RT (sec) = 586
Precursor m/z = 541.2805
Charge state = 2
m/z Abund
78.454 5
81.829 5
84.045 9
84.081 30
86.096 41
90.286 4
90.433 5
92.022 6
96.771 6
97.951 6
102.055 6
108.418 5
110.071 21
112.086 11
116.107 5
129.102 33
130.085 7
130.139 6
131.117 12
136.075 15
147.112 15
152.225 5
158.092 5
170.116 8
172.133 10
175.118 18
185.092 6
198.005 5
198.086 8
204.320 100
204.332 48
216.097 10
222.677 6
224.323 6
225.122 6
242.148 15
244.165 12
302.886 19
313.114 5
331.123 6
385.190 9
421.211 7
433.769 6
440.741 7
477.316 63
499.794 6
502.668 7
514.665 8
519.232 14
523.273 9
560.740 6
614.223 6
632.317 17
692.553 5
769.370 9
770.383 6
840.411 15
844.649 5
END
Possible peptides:
  LQAHLC[Carbamidomethyl]SPR | 98%
Precursor mass error: -3.1 ppm
Cleavages seen: 5 of 8
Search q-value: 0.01
Protein: E3 ubiquitin-protein ligase NHLRC1 (Nhlrc1, Q8BR37)
Position in protein: 259-267
Protein's organism: Mus musculus
Peaks accounted for: imm. L/I 86.096; imm. H 110.071; y1 175.118; y5 632.317; b2 242.148; y7 840.411; y4 519.232; imm. R-NH3 112.086; y6 769.370; imm. Q-NH3 84.045; y6²⁺ 385.190; b2-NH3 225.122; y1-NH3 158.092

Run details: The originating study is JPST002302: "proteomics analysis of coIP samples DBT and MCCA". Species of origin: Mus musculus. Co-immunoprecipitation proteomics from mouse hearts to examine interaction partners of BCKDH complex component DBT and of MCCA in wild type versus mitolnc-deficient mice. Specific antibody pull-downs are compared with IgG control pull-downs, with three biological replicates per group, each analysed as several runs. The sample: genotype: wild type; treatment: anti-DBT antibody pull-down. Proteolysis was carried out with trypsin. How were the spectra acquired? On Q Exactive, using HCD.